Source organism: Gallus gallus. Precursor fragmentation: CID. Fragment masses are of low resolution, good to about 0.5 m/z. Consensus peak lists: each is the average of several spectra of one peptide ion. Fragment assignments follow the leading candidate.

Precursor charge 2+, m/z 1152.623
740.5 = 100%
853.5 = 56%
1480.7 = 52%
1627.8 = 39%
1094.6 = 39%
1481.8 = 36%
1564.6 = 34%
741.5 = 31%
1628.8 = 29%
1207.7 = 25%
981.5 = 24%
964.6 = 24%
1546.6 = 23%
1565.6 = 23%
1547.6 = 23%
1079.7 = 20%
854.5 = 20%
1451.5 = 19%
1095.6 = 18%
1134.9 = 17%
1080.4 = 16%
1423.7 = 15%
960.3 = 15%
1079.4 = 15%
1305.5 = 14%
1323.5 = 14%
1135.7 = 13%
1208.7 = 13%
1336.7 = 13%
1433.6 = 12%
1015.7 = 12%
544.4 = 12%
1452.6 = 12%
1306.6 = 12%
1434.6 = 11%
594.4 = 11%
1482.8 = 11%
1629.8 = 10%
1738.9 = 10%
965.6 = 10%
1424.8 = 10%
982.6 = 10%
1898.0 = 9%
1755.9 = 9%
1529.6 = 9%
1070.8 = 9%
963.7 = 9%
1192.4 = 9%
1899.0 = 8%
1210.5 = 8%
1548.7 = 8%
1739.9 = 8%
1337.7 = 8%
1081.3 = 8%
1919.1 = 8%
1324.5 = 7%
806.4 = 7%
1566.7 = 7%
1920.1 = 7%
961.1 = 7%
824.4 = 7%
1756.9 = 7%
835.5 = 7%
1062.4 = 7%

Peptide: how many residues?
A total of 20 residues.

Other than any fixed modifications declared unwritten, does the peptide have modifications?
None to report.

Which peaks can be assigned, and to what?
[(544.4, "y4"), (740.5, "y6"), (741.5, "y6 M+1"), (806.4, "b7-H2O"), (824.4, "b7"), (835.5, "y7-H2O"), (853.5, "y7"), (854.5, "y7 M+1"), (981.5, "y8"), (982.6, "y8 M+1"), (1079.4, "b10-H2O"), (1079.7, "b19++"), (1080.4, "b10-NH3"), (1081.3, "b10-NH3 M+1"), (1094.6, "y9"), (1095.6, "y9 M+1"), (1192.4, "b11-H2O"), (1207.7, "y10"), (1208.7, "y10 M+1"), (1210.5, "b11"), (1305.5, "b12-H2O"), (1306.6, "b12-H2O M+1"), (1323.5, "b12"), (1324.5, "b12 M+1"), (1336.7, "y11"), (1337.7, "y11 M+1"), (1423.7, "y12"), (1424.8, "y12 M+1"), (1433.6, "b13-H2O"), (1451.5, "b13"), (1452.6, "b13 M+1"), (1480.7, "y13"), (1481.8, "y13 M+1"), (1546.6, "b14-H2O"), (1547.6, "b14-H2O M+1"), (1564.6, "b14"), (1565.6, "b14 M+1"), (1627.8, "y14"), (1628.8, "y14 M+1"), (1738.9, "y15-NH3"), (1739.9, "y15-NH3 M+1"), (1755.9, "y15"), (1756.9, "y15 M+1"), (1898.0, "b17"), (1899.0, "b17 M+1"), (1919.1, "y16"), (1920.1, "y16 M+1")]

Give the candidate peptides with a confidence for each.
GSLQYQFGSELLQLPVHLFK (0.99)

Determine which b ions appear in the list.
b7, b11, b12, b13, b14, b17 and b19.